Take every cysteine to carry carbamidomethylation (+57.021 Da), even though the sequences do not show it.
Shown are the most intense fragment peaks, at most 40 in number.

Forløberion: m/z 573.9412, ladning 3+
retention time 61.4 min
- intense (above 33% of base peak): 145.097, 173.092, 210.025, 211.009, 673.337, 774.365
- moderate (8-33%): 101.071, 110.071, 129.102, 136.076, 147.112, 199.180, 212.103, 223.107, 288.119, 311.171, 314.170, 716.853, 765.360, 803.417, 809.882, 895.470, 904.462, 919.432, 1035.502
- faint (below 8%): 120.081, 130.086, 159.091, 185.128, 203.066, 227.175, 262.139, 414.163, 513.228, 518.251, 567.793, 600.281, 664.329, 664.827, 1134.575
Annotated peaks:
147.112  y1 +K
262.139  y2 +D
803.417  y6
904.462  y7 +T
1035.502  y8 +M
518.251  y8(2+)
1134.575  y9 +V
567.793  y9(2+)
673.337  y11(2+) +PN
716.853  y12(2+) +S
774.365  y13(2+) +D
809.882  y14(2+) +A
173.092  b2 +TA
288.119  b3 +D
129.102  y1-18
130.086  y1-17
664.329  y11-18(2+)
664.827  y11-17(2+)
765.360  y13-18(2+)
145.097  a2
203.066  internal DS
212.103  internal PN
311.171  internal PNV
414.163  internal DSPN
110.071  imm(H)
120.081  imm(F)
Rank 1: TADSPNVMTTFRHDK
Match confidence: 0.99
Other contenders: n/a
Chemical formula: C72H114N22O25S
Precursor mass error: -1.7 ppm
Matched intensity: 66%
Backbone bonds with an ion: 10 of 14
Protein's organism: Homo sapiens
Neutral mass: 1718.802 Da
Order taken from the database: P5-N6, T10-H13

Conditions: Sample source (organism): Homo sapiens. Enzyme: trypsin. Precursor fragmentation: HCD.